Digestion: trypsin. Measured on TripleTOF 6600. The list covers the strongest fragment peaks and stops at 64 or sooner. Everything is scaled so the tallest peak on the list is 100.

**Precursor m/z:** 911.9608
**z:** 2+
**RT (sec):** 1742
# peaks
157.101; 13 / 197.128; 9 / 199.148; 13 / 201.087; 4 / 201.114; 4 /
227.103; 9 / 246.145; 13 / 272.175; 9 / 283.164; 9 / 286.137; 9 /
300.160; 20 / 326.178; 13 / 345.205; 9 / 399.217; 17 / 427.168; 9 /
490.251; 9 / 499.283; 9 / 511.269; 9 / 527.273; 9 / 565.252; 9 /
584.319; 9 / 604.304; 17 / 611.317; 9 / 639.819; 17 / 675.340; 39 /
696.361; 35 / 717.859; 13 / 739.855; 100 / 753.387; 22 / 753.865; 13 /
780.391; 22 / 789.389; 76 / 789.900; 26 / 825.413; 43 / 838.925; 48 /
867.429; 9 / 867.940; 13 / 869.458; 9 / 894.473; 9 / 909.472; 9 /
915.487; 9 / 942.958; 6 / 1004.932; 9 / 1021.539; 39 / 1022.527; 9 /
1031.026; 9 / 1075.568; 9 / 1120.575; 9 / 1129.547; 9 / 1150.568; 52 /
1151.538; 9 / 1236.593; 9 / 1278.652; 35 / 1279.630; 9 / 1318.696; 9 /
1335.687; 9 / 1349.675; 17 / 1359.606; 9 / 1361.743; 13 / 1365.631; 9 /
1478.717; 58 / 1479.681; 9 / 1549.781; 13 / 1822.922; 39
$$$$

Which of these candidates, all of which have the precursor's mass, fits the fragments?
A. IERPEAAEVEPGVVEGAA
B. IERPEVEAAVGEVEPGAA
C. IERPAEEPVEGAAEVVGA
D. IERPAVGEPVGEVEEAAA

C.

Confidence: firm
Annotation: b14^2 739.855 | b15^2 789.389 | b14 1478.717 | b10 1150.568 | b16^2 838.925 | b7 825.413 | b13^2 675.340 | b9 1021.539 | p 1822.922 | b6 696.361 | b12 1278.652 | b15-18^2 780.391 | b11^2 604.304 | b12^2 639.819 | b13 1349.675 | y3 246.145 | int(PV) 197.128 | int(EP) 227.103 | b9^2 511.269 | y6-18 527.273 | b17^2 867.429 | int(AE) 201.087